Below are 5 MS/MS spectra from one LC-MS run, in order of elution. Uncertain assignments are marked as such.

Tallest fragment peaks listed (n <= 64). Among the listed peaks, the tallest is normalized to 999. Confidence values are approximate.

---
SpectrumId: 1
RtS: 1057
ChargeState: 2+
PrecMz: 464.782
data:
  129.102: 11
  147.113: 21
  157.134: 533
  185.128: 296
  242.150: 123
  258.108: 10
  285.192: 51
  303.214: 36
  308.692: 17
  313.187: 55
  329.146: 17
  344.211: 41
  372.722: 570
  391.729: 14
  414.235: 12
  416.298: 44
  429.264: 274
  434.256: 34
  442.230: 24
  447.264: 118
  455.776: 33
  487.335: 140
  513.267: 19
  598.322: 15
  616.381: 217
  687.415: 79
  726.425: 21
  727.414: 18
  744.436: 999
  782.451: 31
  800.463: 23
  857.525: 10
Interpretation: ALGAEAIRK, 99%
Annotation: {"129.102": "y1-H2O", "147.113": "y1", "157.134": "a2", "185.128": "b2", "242.150": "b3", "258.108": "int GAE", "285.192": "a4", "303.214": "y2", "308.692": "y5++", "313.187": "b4", "329.146": "int GAEA", "344.211": "y6++", "372.722": "y7++", "391.729": "b8++", "414.235": "a5", "416.298": "y3", "429.264": "y8++", "442.230": "b5", "455.776": "precursor-H2O++", "487.335": "y4", "513.267": "b6", "616.381": "y5", "687.415": "y6", "726.425": "y7-H2O", "727.414": "y7-NH3", "744.436": "y7", "782.451": "b8", "857.525": "y8"}

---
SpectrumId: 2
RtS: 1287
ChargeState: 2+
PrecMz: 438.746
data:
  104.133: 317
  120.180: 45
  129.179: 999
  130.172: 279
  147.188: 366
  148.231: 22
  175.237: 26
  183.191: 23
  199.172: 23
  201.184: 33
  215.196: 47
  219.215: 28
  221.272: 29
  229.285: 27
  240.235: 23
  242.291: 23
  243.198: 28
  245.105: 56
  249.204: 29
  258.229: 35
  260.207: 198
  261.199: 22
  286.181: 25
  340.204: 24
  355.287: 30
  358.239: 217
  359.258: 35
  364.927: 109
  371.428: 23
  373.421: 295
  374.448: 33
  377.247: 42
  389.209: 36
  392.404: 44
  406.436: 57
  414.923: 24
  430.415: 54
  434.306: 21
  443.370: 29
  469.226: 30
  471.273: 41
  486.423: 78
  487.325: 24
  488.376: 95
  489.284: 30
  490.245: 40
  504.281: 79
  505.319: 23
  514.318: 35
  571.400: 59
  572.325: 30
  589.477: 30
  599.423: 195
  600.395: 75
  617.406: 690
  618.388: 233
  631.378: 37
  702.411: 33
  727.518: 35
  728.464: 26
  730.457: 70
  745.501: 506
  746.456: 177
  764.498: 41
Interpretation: MKEDLIK, 60%
Annotation: {"471.273": "y4-NH3"}

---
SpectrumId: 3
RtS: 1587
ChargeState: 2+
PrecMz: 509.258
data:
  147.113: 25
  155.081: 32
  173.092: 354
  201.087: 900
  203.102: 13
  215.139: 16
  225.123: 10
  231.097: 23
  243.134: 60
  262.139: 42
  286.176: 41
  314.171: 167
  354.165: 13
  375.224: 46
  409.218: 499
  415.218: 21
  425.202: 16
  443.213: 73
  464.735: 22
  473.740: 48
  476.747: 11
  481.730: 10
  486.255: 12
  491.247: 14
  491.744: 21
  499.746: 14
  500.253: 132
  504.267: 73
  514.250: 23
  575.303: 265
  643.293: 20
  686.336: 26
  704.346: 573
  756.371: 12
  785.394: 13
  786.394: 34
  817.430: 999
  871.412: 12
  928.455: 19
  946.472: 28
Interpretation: AEIEAELDK, 99%
Annotation: {"147.113": "y1", "173.092": "a2", "201.087": "b2", "215.139": "int EI-CO", "225.123": "int EI-H2O", "243.134": "int EI", "262.139": "y2", "286.176": "a3", "314.171": "b3", "375.224": "y3", "409.218": "y7++", "415.218": "a4", "425.202": "b4-H2O", "443.213": "b4", "464.735": "y8-H2O++", "473.740": "y8++", "486.255": "y4-H2O", "500.253": "precursor-H2O++", "504.267": "y4", "514.250": "b5", "575.303": "y5", "643.293": "b6", "686.336": "y6-H2O", "704.346": "y6", "756.371": "b7", "817.430": "y7", "928.455": "y8-H2O", "946.472": "y8"}

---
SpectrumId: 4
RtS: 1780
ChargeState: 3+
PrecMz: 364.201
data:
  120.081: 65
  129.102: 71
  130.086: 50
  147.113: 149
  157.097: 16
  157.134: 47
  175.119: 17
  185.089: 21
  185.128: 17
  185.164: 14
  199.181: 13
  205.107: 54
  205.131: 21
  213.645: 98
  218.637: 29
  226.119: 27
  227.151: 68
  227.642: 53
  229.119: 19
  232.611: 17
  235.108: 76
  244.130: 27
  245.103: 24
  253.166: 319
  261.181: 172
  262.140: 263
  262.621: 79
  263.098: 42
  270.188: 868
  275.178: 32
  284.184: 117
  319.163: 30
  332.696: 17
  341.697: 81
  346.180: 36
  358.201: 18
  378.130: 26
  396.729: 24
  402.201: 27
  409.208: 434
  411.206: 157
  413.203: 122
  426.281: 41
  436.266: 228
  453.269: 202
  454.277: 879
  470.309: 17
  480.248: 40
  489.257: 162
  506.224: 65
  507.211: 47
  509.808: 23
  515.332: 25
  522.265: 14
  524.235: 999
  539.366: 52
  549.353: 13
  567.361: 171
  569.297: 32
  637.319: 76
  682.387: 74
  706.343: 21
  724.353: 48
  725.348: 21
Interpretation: LRPSLDFDK, 99%
Annotation: {"120.081": "imm(F)", "129.102": "y1-H2O", "130.086": "y1-NH3", "147.113": "y1", "175.119": "b3-H2O++", "205.107": "y3++", "218.637": "b4-H2O++", "227.642": "b4++", "229.119": "int LD", "244.130": "y2-H2O", "253.166": "b2-NH3", "262.140": "y2", "262.621": "y4++", "275.178": "b5-H2O++", "284.184": "b5++", "319.163": "y5++", "332.696": "b6-H2O++", "341.697": "b6++", "358.201": "precursor-H2O+++", "378.130": "int DFD", "402.201": "y7-H2O++", "409.208": "y3", "411.206": "y7++", "413.203": "int PSLD", "426.281": "a4", "436.266": "b4-H2O", "454.277": "b4", "480.248": "y8-H2O++", "489.257": "y8++", "506.224": "y4-H2O", "507.211": "y4-NH3", "524.235": "y4", "539.366": "a5", "549.353": "b5-H2O", "567.361": "b5", "637.319": "y5", "682.387": "b6", "706.343": "y6-H2O", "724.353": "y6"}

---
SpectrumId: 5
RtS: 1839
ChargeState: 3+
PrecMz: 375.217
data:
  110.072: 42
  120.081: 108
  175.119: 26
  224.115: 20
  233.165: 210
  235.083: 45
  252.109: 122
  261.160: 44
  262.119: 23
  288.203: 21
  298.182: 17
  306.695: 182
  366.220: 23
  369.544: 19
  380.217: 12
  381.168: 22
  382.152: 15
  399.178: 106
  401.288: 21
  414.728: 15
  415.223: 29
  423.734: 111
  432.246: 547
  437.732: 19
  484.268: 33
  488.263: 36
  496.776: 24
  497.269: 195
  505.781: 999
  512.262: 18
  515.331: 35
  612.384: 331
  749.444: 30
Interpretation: LFNHPNILR, 99%
Annotation: {"110.072": "imm(H)", "120.081": "imm(F)", "175.119": "y1", "224.115": "int NH-CO", "233.165": "a2", "252.109": "int NH", "261.160": "b2", "262.119": "int FN", "288.203": "y2", "298.182": "y5-NH3++", "306.695": "y5++", "369.544": "precursor-NH3+++", "399.178": "int FNH", "401.288": "y3", "423.734": "y7-NH3++", "432.246": "y7++", "484.268": "a4", "497.269": "y8-NH3++", "505.781": "y8++", "512.262": "b4", "515.331": "y4", "612.384": "y5", "749.444": "y6"}

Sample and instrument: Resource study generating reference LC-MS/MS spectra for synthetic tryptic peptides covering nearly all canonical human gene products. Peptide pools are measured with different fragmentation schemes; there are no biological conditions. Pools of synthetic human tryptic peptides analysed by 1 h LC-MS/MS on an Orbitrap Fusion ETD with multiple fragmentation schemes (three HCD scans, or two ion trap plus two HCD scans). Fragmentation technique: HCD. These are synthetic peptides, not a digest.